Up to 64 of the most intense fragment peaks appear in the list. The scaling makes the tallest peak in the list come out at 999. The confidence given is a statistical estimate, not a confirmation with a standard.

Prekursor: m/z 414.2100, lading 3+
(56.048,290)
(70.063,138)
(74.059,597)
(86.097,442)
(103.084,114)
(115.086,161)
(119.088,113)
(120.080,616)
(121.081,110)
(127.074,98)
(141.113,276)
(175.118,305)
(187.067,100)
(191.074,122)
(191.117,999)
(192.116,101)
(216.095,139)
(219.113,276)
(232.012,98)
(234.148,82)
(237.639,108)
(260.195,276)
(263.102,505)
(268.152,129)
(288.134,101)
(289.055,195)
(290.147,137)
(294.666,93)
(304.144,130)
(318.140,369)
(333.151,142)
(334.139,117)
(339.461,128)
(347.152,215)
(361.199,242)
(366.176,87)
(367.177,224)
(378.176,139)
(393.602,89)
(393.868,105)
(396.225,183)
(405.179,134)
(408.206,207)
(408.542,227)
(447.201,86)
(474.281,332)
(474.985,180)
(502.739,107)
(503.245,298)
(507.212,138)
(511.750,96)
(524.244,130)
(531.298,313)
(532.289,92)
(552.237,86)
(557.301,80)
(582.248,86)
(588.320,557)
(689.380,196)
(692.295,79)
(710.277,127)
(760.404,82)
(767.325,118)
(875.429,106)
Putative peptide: AFFDATGGLWR
Confidence: 0.99
Alternative assignments: -
Modifications: none
Formula: C59H81N15O15
Backbone bonds with an ion: 9 of 10
From protein: NAD(P)H dehydrogenase (quinone) (L484_004996, W9S6S3)
Order not shown by the fragments: A1-F2
Fragment annotation:
- 191.117: a2
- 120.080: imm. F
- 74.059: imm. T
- 588.320: y5
- 263.102: internal-FD
- 86.097: imm. L/I
- 474.281: y3
- 531.298: y4
- 175.118: y1
- 503.245: y9-17(2+)
- 219.113: b2
- 361.199: y2
- 408.542: prec-18(3+) 13C
- 408.206: prec-18(3+)
- 689.380: y6
- 216.095: internal-TGG
- 524.244: a5
- 767.325: b8
- 334.139: internal-FDA
- 237.639: y3(2+)
- 502.739: y9-18(2+)
- 875.429: y8
- 511.750: y9(2+)
- 294.666: y5(2+)
- 366.176: b3
- 552.237: b5
- 760.404: y7
- 692.295: b7-18

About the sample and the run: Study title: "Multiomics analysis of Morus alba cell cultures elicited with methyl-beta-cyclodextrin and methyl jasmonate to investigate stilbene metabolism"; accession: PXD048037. The sample comes from Morus alba. Lyophilized cells washed, phenol protein extraction, methanol/ammonium acetate precipitation, trypsin digestion, C18 cleanup; Agilent 1290 UHPLC with AdvanceBio Peptide mapping column, 3-40% ACN gradient, 6550 iFunnel Q-TOF, Auto MS/MS top 20, label-free. Sample conditions: material: suspension culture cells; extract: total protein, phenol extraction, tryptic digest. Digestion of the proteins employed trypsin. Data were collected with CID fragmentation on 6550 iFunnel Q-TOF LC/MS.